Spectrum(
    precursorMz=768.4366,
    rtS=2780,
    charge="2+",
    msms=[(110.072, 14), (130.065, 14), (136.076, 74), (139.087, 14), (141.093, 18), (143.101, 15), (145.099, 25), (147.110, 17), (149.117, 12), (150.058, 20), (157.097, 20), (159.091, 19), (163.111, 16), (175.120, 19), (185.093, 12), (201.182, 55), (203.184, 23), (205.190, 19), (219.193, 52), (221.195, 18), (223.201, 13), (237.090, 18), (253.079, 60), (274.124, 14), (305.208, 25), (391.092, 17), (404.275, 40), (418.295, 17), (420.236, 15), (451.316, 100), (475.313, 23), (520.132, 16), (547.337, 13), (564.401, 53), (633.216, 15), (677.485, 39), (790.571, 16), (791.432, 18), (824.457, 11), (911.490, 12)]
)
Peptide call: IC[Carbamidomethyl]DDELILIK[iTRAQ8plex], near certain, 99%
Mods: carbamidomethylation on C2 and an iTRAQ 8-plex tag on K10 | Calculated monoisotopic mass: 1534.8583 Da | Mass error: +0.2 ppm | Explained intensity: 27% | Bond coverage: 6 of 9 | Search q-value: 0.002 | Source protein: T-complex protein 1 subunit alpha (C7M84_025548, A0A3R7SYF7) | Protein positions: 358-367 | Neutral mass: 1534.859 Da
What each peak is: 451.32 = y1; 564.40 = y2; 677.49 = y3; 790.57 = y4; 274.12 = b2; 633.22 = b5; 391.09 = internal C[Carbamidomethyl]DD; 520.13 = internal C[Carbamidomethyl]DDE

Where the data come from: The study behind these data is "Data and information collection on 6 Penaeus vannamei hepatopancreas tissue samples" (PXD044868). Taxonomy: Penaeus vannamei. Digest: trypsin. The measurements were made on Q Exactive HF.